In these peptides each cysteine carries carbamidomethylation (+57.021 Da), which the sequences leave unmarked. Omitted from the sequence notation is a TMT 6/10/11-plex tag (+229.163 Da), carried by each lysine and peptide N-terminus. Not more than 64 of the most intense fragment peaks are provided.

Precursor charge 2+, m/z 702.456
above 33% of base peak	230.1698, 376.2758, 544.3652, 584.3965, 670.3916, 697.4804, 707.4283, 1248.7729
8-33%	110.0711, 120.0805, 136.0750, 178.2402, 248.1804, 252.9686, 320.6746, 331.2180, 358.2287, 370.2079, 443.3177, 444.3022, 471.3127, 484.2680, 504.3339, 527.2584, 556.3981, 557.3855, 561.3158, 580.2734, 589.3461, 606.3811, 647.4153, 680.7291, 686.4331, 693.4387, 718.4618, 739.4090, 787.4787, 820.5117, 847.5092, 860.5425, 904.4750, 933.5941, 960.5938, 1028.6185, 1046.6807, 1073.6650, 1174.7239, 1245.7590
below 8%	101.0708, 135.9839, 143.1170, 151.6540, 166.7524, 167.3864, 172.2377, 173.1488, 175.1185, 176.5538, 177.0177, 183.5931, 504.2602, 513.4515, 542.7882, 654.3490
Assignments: y1 +K = 376.2758 | y3 +PA = 544.3652 | y4 +Y = 707.4283 | y5 +L = 820.5117 | y6 +L = 933.5941 | y7 +L = 1046.6807 | b1 +Q = 358.2287 | b2 +L = 471.3127 | b3 +L = 584.3965 | b4 +L = 697.4804 | b5 +Y = 860.5425 | a2 = 443.3177 | a3 = 556.3981 | imm(Q) = 101.0708 | imm(Y) = 136.0750 | tag ion = 230.1698
Ranking:
1) QLLLYPAK: 0.99
PTMs: only the fixed ones
Elemental formula: C62[13C]8H116N12[15N]2O15
Explained intensity: 50%
Bond coverage: 6 of 7
Protein match: Coronin (LOC101093982, A0ABI7WHQ9)
Measured neutral mass: 1402.897 Da
Order not shown by the fragments: P6-A7

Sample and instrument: The sample derives from Felis catus. Experimental condition: material: kidney medulla. Proteins were subjected to digestion with trypsin. Instrument of acquisition: Orbitrap Fusion Lumos.